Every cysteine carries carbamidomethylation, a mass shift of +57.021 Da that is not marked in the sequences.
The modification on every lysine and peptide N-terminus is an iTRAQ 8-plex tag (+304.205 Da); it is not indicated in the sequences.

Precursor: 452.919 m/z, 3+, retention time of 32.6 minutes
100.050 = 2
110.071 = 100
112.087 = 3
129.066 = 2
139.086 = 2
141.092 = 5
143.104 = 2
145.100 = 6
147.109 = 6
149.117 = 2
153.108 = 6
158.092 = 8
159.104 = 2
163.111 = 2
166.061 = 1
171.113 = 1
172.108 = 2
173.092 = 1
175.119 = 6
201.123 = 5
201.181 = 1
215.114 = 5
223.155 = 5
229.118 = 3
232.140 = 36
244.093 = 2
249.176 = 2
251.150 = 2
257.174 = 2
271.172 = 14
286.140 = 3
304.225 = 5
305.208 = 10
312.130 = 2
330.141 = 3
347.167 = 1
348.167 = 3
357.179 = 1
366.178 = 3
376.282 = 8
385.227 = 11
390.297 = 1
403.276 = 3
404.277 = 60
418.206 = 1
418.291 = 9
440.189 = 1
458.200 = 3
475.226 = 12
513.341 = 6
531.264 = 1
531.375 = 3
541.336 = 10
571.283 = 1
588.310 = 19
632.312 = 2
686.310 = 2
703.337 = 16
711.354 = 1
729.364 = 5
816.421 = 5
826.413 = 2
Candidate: VHIDIGADGR - 99%
Mods: only the fixed ones
Chemical formula: C51[13C]7H97N18[15N]O18
Calculated mass: 1355.7464 Da
Intensity explained: 80%
Measured neutral mass: 1355.735 Da
Annotated peaks:
100.050 = 2 (?)
110.071 = 100 (H immonium)
112.087 = 3 (R-NH3 immonium)
129.066 = 2 (internal-GA)
139.086 = 2 (?)
141.092 = 5 (?)
143.104 = 2 (?)
145.100 = 6 (?)
147.109 = 6 (?)
149.117 = 2 (?)
153.108 = 6 (?)
158.092 = 8 (y1-NH3)
159.104 = 2 (?)
163.111 = 2 (?)
166.061 = 1 (?)
171.113 = 1 (internal-IG)
172.108 = 2 (?)
173.092 = 1 (?)
175.119 = 6 (y1)
201.123 = 5 (internal-ID-CO)
201.181 = 1 (?)
215.114 = 5 (y2-NH3)
223.155 = 5 (internal-HI-CO)
229.118 = 3 (internal-ID)
232.140 = 36 (y2)
244.093 = 2 (internal-GAD)
249.176 = 2 (?)
251.150 = 2 (internal-HI)
257.174 = 2 (?)
271.172 = 14 (b2(2+))
286.140 = 3 (internal-DIG)
304.225 = 5 (?)
305.208 = 10 (?)
312.130 = 2 (?)
330.141 = 3 (y3-NH3)
347.167 = 1 (y3)
348.167 = 3 (?)
357.179 = 1 (internal-DIGA)
366.178 = 3 (internal-HID)
376.282 = 8 (a1)
385.227 = 11 (b4(2+))
390.297 = 1 (?)
403.276 = 3 (?)
404.277 = 60 (b1)
418.206 = 1 (y4)
418.291 = 9 (?)
440.189 = 1 (?)
458.200 = 3 (y5-NH3)
475.226 = 12 (y5)
513.341 = 6 (a2)
531.264 = 1 (?)
531.375 = 3 (?)
541.336 = 10 (b2)
571.283 = 1 (y6-NH3)
588.310 = 19 (y6)
632.312 = 2 (?)
686.310 = 2 (y7-NH3)
703.337 = 16 (y7)
711.354 = 1 (?)
729.364 = 5 (?)
816.421 = 5 (y8)
826.413 = 2 (?)
Another precursor seems to contribute: LLPPTQNNR (3+), giving y4 531.264, y5 632.312, y6 729.364, y7 826.413

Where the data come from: The sample analysed here came from Capra hircus. The sample: strain: Anhui white goat; material: ovary; itraq mix: prepubertal and pubertal ovaries. The proteins were cleaved with trypsin. The instrument used was Q Exactive HF.